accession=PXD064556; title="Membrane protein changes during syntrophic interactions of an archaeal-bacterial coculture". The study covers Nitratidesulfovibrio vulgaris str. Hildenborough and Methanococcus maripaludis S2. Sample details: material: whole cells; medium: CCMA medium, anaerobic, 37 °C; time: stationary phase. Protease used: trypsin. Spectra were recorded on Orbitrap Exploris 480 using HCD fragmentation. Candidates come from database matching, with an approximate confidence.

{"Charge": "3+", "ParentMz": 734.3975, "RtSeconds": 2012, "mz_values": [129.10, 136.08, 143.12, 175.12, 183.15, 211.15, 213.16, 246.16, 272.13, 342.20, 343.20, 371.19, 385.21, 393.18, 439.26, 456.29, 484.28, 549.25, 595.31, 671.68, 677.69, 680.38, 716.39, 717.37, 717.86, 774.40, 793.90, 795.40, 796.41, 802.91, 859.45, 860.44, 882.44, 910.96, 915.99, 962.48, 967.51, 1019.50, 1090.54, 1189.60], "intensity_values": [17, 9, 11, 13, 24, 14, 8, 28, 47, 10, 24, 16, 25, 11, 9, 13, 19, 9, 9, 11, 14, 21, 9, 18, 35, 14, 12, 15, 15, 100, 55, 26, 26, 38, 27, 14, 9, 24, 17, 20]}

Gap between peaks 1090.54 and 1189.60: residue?
A residue mass of 99.07, that of valine (V), matches the observed gap of 99.06.

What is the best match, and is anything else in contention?
* GLPLTGAGTLMVQGDLKGMDAR | 90%

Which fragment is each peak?
175.12 y1 +R; 246.16 y2 +A; 549.25 y5 +GMD; 962.48 y9; 1090.54 y10 +Q; 1189.60 y11 +V; 595.31 y11(2+); 717.37 y13(2+) +LM; 796.41 y15(2+) +GT; 860.44 y17(2+) +GA; 910.96 y18(2+) +T; 967.51 y19(2+) +L; 677.69 y20(3+) +P; 143.12 a2; 343.20 internal-LTGA